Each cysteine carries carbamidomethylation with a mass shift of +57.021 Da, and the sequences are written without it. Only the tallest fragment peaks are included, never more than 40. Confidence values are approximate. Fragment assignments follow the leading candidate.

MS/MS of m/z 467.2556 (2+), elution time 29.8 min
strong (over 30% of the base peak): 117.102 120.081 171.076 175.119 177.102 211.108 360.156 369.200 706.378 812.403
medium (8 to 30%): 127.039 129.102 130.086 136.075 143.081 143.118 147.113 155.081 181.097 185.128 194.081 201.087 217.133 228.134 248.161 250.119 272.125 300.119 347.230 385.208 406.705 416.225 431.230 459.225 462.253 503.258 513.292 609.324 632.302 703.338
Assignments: y1+ (147.113); y2+ (248.161); y3+ (347.230); y4+ (462.253); y5+ (609.324); y6+ (706.378); b2+ (228.134); y1-H2O+ (129.102); y1-NH3+ (130.086); b2-NH3+ (211.108); internal PFD (360.156); internal PFDV (459.225); F immonium (120.081)
Leading candidate: NLPFDVTK
Conf.: high, 99%
Runners-up: none close
Modifications: none | Chemical formula: C43H68N10O13 | Monoisotopic mass: 932.4967 Da | Precursor mass error: -0.1 ppm | Backbone bonds with an ion: 6 of 7 | Neutral mass: 932.497 Da

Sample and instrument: This sample is of Mus musculus origin. Sample details: material: liver extracellular matrix scaffold; genotype: wild type (Mfap2+/+ littermate); treatment: carbon tetrachloride (CCl4) injection; time: 8 weeks of CCl4; extract: decellularized insoluble matrix, in-solution digest. Protease for the digest: trypsin. The measurements used LTQ Orbitrap Elite as the mass spectrometer and HCD for fragmentation.